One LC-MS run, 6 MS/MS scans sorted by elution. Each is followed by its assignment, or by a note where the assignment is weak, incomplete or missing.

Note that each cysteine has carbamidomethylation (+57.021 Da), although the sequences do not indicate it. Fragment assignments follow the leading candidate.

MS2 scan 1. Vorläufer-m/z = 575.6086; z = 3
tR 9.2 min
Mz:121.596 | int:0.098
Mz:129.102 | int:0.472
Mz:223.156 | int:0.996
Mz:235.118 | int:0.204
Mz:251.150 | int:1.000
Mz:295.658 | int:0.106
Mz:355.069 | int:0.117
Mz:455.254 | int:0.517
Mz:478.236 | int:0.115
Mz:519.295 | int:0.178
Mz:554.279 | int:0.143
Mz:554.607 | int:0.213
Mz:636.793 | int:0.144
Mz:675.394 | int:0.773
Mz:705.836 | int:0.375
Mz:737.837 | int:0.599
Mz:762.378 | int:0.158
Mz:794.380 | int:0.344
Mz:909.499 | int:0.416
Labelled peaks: 129.102 (y1-H2O), 223.156 (a2), 251.150 (b2), 295.658 (b5^2), 554.279 (precursor-CH4SO^3), 636.793 (y10^2), 705.836 (y12-CH4SO^2), 737.837 (y12^2), 762.378 (y13-CH4SO^2), 794.380 (y13^2)
Assignment: HLTTHAGHRPYM[+15.9949]CK - 90%
Bonds covered: 4 of 13
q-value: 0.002
Order not fixed by the main ion series: A6-K14

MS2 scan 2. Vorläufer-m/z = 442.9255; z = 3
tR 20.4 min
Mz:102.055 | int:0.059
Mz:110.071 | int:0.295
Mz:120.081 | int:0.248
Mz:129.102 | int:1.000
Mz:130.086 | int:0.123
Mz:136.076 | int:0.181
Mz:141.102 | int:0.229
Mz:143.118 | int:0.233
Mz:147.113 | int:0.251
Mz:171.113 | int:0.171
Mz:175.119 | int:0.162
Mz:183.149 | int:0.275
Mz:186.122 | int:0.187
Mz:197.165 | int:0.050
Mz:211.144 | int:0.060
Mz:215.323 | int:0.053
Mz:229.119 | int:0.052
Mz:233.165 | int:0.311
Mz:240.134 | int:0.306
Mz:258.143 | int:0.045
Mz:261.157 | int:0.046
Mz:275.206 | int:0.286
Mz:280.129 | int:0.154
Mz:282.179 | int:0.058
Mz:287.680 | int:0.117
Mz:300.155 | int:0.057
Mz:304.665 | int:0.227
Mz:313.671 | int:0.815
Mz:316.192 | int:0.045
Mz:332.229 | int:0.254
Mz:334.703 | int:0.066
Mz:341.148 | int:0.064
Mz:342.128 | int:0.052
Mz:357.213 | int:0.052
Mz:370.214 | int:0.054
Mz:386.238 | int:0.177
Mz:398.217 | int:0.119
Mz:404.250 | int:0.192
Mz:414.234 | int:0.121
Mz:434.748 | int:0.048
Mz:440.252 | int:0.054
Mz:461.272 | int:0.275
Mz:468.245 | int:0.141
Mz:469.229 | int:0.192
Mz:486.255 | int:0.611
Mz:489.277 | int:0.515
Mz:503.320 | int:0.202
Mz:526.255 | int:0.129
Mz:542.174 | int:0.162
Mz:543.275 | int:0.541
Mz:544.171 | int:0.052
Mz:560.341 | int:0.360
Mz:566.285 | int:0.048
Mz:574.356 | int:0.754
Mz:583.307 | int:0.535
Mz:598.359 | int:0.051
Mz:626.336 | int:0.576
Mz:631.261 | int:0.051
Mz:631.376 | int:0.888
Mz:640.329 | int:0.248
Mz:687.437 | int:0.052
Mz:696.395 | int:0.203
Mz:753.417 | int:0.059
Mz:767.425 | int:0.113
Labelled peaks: 110.071 (immonium H), 120.081 (immonium F), 129.102 (y1-H2O), 130.086 (y1-NH3), 147.113 (y1), 275.206 (y2), 503.320 (y4), 560.341 (y5), 767.425 (b6)
Assignment: HVRFQVGDIKK - 45%

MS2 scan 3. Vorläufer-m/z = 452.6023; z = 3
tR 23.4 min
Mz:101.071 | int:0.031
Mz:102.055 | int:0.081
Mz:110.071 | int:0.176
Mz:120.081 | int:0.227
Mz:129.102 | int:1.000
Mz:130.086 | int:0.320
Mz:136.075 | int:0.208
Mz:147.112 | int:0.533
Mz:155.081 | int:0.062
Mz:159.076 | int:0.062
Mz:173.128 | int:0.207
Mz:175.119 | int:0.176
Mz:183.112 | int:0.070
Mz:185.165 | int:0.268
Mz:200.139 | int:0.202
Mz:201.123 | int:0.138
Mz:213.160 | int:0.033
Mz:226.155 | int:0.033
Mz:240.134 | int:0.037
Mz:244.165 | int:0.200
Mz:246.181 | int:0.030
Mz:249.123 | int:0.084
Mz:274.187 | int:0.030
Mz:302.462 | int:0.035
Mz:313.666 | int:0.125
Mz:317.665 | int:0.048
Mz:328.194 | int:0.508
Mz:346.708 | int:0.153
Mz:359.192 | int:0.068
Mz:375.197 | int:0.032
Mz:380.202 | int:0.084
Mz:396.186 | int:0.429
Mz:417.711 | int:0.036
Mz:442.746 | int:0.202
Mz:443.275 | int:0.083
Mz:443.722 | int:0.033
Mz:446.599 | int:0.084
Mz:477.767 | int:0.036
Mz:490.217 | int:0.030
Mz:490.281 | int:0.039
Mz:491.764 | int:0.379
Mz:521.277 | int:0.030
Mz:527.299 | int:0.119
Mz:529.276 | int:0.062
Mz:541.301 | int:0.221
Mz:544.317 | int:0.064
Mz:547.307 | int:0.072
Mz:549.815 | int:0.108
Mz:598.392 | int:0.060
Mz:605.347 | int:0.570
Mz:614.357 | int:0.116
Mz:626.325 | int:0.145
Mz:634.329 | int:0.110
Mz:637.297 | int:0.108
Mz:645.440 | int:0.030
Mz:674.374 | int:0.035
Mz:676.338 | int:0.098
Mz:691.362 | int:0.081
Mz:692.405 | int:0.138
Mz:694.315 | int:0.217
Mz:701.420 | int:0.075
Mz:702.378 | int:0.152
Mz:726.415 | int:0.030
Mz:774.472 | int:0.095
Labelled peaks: 102.055 (immonium E), 129.102 (y1-H2O), 130.086 (y1-NH3), 147.112 (y1), 200.139 (y2-H2O), 201.123 (y2-NH3), 226.155 (b2), 446.599 (precursor-H2O^3), 547.307 (y5), 605.347 (b11^2), 614.357 (y11^2), 676.338 (y6)
Assignment: KPKKTPEVTEAK - 45%

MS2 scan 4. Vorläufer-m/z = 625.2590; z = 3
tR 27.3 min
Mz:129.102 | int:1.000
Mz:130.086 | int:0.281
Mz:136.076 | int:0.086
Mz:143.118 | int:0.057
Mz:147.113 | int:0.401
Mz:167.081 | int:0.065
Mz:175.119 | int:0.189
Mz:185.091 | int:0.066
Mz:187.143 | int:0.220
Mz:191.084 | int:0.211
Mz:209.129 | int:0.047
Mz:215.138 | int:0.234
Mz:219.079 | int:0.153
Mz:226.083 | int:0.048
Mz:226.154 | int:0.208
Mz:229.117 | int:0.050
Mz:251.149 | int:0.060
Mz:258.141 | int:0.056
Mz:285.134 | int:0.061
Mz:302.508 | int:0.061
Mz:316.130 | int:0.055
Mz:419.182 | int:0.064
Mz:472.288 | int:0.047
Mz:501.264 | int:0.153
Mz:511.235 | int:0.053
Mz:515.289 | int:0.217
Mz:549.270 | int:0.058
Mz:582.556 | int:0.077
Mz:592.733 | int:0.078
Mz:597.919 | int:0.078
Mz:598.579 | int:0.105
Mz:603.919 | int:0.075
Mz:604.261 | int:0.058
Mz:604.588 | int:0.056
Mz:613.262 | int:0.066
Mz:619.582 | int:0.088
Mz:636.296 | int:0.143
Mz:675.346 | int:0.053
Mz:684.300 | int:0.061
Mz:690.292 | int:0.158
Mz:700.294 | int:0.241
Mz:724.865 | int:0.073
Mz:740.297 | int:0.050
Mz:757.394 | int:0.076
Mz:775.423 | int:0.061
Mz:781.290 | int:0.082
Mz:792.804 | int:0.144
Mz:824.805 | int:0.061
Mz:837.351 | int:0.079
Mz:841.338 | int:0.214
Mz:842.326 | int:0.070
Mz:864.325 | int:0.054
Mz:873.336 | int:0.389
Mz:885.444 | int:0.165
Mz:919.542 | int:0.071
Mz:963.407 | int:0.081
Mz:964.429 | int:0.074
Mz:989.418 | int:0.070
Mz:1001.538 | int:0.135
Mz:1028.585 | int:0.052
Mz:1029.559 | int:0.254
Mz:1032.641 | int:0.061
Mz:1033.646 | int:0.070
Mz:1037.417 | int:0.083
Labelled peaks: no ion series assigned
Assignment: not identified

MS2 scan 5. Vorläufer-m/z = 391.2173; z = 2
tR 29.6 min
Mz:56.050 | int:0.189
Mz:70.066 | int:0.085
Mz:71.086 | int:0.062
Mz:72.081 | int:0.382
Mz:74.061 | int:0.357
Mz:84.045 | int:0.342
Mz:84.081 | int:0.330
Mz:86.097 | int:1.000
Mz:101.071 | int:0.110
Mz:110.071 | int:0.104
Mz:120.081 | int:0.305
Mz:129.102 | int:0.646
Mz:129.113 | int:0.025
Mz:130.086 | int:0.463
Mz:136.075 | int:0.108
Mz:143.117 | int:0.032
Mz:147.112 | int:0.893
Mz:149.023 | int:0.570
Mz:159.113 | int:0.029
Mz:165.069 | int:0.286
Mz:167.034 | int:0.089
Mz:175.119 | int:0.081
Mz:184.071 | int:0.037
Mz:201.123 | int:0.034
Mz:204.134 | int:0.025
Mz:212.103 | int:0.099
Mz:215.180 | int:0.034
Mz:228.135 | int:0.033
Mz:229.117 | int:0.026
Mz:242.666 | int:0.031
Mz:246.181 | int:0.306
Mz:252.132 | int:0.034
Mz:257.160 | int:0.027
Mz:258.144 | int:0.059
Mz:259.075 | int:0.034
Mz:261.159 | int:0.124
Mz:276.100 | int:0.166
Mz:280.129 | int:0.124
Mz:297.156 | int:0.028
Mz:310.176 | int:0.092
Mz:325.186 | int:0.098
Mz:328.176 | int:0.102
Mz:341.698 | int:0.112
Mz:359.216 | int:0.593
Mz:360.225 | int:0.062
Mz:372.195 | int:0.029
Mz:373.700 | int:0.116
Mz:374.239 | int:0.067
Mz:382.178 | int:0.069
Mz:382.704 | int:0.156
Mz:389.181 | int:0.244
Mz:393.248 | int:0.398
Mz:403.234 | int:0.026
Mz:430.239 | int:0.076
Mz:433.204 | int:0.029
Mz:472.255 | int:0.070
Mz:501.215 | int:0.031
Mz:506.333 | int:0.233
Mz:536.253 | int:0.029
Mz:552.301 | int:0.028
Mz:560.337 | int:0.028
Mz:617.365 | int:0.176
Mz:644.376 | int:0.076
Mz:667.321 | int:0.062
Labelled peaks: no ion series assigned
Assignment: unassigned

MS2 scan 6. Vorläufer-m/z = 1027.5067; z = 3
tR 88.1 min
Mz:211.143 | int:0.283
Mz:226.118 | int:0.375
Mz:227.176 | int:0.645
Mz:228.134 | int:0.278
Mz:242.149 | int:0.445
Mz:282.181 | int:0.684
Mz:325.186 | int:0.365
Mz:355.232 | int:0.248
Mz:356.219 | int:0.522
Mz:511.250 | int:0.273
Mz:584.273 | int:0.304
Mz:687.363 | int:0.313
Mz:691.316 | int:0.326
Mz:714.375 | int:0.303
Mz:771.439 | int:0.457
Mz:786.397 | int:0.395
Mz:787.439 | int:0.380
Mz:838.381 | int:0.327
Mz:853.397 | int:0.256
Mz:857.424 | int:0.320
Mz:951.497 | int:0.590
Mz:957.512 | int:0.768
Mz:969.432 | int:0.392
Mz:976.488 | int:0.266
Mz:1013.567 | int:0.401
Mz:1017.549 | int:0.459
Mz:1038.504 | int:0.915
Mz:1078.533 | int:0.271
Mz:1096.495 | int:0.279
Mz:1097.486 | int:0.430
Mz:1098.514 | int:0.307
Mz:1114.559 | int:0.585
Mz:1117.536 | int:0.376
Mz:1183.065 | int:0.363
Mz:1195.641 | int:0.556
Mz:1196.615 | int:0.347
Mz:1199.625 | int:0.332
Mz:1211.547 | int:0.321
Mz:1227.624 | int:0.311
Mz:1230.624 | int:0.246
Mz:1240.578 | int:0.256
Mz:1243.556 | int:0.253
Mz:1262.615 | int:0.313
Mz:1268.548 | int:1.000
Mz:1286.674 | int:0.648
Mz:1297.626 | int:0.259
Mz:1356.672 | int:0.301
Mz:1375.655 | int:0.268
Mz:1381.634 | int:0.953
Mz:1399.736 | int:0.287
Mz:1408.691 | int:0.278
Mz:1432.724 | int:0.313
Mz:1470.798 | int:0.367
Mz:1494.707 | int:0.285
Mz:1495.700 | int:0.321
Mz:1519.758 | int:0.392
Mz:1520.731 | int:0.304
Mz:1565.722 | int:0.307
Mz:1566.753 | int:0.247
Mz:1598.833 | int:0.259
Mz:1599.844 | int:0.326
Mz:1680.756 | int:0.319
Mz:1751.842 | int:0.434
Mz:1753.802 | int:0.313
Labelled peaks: no ion series assigned
Assignment: no reliable match

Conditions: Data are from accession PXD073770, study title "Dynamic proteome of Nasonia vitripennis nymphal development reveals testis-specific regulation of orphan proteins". The sample material stems from Nasonia vitripennis. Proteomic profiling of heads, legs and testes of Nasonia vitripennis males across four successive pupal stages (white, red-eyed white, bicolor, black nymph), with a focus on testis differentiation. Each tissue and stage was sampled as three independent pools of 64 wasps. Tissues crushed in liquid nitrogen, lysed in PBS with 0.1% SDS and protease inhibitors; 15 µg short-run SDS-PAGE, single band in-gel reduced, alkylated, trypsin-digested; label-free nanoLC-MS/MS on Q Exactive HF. Peptides were generated by digestion with trypsin. The peptides were measured on Q Exactive HF.